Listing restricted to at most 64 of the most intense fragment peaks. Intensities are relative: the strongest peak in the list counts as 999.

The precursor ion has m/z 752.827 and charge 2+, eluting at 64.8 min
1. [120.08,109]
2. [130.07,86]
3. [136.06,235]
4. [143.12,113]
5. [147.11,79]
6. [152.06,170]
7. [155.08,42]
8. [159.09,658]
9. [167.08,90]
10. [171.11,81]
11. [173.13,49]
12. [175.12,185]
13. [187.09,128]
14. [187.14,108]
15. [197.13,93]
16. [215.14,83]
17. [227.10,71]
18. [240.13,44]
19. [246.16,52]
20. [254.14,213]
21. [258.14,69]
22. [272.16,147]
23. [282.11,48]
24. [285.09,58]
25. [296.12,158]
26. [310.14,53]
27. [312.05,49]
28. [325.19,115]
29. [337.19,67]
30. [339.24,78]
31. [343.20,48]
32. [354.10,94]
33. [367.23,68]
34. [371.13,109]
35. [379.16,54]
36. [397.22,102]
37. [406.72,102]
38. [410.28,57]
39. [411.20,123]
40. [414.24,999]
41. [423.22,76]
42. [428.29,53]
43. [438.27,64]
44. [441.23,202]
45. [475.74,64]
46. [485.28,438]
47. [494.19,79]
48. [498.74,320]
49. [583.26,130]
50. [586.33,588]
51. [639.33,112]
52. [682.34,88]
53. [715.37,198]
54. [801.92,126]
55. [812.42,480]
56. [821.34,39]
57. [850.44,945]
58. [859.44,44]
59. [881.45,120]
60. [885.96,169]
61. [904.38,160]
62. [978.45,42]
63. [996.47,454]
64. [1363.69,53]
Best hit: [Gln->pyro-Glu]-QLWDS[Phospho]PETAPAAR (0.99)
Modified residues: cyclisation to pyroglutamate on the N-terminus and phosphorylation on S5; Elemental formula: C63H94N17O24P; Calculated mass: 1503.6395 Da; Intensity explained: 51%; Cleavages seen: 8 of 12; Protein match: FH1/FH2 domain-containing protein 1 (FHOD1, Q9Y613); Neutral mass: 1503.639 Da; Residues whose order the peaks leave open: Q1-W3, D4-S5, P10-A11
Assigned peaks: 159.09 = immonium W, 175.12 = y1, 197.13 = a2, 227.10 = PE internal, 240.13 = APA internal, 246.16 = y2, 397.22 = y4-NH3, 406.72 = y8(2+), 411.20 = b3, 414.24 = y4, 441.23 = y9-H3PO4(2+), 485.28 = y5, 498.74 = y10-H3PO4(2+), 586.33 = y6, 715.37 = y7, 812.42 = y8, 821.34 = b7-H3PO4, 881.45 = y9-H3PO4, 996.47 = y10-H3PO4

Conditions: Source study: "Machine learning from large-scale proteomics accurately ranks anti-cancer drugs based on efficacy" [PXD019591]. Sample source (organism): Homo sapiens. Recorded for this sample: material: cancer cell line. The proteins had been digested by trypsin. Measured on Q Exactive Plus.